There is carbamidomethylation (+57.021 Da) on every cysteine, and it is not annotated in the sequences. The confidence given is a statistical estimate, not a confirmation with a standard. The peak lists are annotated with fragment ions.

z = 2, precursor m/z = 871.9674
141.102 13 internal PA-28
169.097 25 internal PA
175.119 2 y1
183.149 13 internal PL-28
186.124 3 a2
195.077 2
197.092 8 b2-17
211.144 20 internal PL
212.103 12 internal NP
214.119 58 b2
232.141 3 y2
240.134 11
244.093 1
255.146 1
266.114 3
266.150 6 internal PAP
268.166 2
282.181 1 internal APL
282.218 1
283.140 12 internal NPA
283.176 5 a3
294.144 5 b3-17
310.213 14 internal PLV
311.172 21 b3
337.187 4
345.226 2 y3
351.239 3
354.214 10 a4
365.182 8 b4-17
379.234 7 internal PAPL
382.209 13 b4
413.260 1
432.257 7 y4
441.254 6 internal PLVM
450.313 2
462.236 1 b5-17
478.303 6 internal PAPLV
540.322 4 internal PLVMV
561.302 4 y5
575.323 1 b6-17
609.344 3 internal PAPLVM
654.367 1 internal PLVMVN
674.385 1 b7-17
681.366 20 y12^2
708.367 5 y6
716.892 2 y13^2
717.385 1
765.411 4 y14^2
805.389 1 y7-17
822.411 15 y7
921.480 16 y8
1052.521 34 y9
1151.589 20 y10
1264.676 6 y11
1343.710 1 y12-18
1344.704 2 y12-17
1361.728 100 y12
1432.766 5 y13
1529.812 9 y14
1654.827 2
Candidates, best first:
1) VNPAPLVMVNFESLGR, firm, 98%
Modifications: none | Calculated monoisotopic mass: 1741.9185 Da | Precursor mass error: +1.0 ppm | Matched intensity: 94% | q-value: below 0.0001 | Species: Paracoccus denitrificans | Order not fixed by the main ion series: V1-N2

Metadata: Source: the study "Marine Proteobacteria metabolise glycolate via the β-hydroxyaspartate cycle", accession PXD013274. This one is from Paracoccus denitrificans PD1222. Recorded for this sample: strain: PD1222; material: cells; time: mid-exponential phase; extract: SDS lysate, tryptic peptides (SP3). The proteins underwent trypsin digestion. The instrument in this experiment was Q Exactive.